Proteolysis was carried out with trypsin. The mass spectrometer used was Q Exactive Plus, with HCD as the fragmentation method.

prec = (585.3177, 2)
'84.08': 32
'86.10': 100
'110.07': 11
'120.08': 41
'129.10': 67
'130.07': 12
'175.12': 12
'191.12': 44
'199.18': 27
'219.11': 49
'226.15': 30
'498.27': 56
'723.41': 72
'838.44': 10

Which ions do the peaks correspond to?
y1 +R at 175.12; y4 +PPE at 498.27; y6 +PK at 723.41; y7 +D at 838.44; b2 +AF at 219.11; a2 at 191.12; int PK at 226.15; imm K-NH3 at 84.08; imm L/I at 86.10; imm F at 120.08

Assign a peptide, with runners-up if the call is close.
AFLDPKPPER (confident)